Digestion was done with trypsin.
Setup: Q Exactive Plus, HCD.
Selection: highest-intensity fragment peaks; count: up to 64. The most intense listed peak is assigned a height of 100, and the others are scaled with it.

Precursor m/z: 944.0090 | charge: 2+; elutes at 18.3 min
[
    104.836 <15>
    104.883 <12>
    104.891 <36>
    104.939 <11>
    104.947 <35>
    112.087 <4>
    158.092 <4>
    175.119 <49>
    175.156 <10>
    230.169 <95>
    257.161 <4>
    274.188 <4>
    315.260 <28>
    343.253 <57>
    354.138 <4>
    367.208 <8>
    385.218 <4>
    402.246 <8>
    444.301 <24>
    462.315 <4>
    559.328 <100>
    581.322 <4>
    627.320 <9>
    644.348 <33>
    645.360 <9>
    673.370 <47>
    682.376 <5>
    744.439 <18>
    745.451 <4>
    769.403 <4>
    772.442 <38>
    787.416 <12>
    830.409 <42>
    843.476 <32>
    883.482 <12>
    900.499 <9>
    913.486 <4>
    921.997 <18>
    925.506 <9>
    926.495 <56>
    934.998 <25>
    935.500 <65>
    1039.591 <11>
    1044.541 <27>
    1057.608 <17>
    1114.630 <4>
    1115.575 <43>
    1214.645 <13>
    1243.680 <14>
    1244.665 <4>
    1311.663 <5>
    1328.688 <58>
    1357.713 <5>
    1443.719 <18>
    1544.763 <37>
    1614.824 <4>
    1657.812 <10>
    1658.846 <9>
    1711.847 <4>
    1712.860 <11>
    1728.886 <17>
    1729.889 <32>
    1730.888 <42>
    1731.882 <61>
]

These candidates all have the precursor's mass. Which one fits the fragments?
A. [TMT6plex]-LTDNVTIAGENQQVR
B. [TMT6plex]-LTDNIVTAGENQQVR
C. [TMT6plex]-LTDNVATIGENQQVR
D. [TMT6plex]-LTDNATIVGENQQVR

C, that is, [TMT6plex]-LTDNVATIGENQQVR. The number of matched b and y ions is 19 for A, 17 for B, 21 for C and 17 for D.

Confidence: 99%
Peak assignments: 175.119 is y1 | 274.188 is y2 | 402.246 is y3 | 644.348 is y5 | 830.409 is y7 | 1044.541 is y9 | 1115.575 is y10 | 1214.645 is y11 | 1328.688 is y12 | 1443.719 is y13 | 1544.763 is y14 | 343.253 is b1 | 444.301 is b2 | 559.328 is b3 | 673.370 is b4 | 772.442 is b5 | 843.476 is b6 | 1057.608 is b8 | 1114.630 is b9 | 1243.680 is b10 | 1357.713 is b11 | 158.092 is y1-17 | 257.161 is y2-17 | 385.218 is y3-17 | 627.320 is y5-17 | 1311.663 is y12-17 | 1039.591 is b8-18 | 315.260 is a1 | 744.439 is a5 | 934.998 is parent-18^2 | 935.500 is parent-17^2 | 112.087 is imm R-17 | 230.169 is cleaved tag